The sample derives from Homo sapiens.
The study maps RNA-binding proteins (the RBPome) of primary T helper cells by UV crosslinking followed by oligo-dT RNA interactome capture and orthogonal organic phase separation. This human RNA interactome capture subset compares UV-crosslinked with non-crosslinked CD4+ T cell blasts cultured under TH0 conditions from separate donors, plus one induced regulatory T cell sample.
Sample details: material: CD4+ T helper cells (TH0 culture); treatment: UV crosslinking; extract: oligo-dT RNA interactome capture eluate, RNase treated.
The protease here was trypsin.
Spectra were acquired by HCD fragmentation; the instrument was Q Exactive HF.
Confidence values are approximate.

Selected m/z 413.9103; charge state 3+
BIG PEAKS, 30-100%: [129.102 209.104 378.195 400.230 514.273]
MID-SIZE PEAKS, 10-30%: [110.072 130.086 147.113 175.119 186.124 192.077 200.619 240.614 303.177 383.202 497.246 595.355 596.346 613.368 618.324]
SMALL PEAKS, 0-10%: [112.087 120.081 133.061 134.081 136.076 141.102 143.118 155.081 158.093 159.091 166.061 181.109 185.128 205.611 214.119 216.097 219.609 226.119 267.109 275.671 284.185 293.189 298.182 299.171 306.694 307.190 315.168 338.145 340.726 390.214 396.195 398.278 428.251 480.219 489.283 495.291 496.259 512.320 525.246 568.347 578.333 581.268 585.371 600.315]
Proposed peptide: (+57.02)-KLVNTINPGAR
Confidence: 0.80
Peak labels: 112.087 = Imm-R-NH3; 141.102 = b2-H2O++; 155.081 = internal PG; 158.093 = y1-NH3; 175.119 = y1; 186.124 = b1; 200.619 = y4++; 214.119 = internal VN; 216.097 = internal NT; 226.119 = internal PGA; 298.182 = b5-H2O++; 303.177 = y3; 307.190 = b5++; 315.168 = internal VNT; 383.202 = y4-NH3; 398.278 = b3; 400.230 = y4; 428.251 = internal LVNT; 495.291 = b4-NH3; 497.246 = y5-NH3; 512.320 = b4; 514.273 = y5; 585.371 = a5; 595.355 = b5-H2O; 596.346 = b5-NH3; 613.368 = b5